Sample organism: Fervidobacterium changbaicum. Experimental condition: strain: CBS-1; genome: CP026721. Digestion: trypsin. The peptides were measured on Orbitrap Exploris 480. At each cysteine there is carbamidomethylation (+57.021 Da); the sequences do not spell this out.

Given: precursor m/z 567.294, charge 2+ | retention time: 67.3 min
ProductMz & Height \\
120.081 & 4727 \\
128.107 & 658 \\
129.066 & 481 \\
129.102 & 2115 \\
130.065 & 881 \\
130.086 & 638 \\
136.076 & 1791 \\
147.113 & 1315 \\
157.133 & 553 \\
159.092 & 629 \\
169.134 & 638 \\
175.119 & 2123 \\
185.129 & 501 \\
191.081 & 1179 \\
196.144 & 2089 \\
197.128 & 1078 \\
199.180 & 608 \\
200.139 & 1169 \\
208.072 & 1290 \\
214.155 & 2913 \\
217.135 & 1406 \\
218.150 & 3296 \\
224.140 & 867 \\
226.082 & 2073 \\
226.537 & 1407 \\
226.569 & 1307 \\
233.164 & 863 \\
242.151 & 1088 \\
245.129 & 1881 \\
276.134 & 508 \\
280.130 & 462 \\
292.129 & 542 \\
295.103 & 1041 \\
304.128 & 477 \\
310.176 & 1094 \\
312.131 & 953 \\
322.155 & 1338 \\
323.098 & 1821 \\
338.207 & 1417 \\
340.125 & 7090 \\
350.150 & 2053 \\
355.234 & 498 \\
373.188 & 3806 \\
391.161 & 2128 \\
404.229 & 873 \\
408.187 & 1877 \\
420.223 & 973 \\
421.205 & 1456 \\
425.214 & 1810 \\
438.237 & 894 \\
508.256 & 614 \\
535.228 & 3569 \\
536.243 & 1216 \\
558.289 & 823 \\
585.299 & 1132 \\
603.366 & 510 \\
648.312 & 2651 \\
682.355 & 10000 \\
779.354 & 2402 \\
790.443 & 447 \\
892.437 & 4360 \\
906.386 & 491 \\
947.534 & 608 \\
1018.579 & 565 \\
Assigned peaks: 175.119 y1 +R; 535.228 y5; 648.312 y6 +I; 779.354 y7 +M; 892.437 y8 +L; 242.151 b2 +QI; 355.234 b3 +L; 224.140 b2-H2O; 338.207 b3-NH3; 214.155 a2; 558.289 p-H2O²⁺
Peptide candidates:
1. QILMIGGMDR (0.99)
Modifications: none | Matched intensity: 22% | Cleavages seen: 5 of 9 | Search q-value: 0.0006 | Protein match: Aspartate--tRNA ligase (aspS, A0ABX5QSK6) | Protein's organism: Fervidobacterium changbaicum | Precursor neutral mass: 1132.573 Da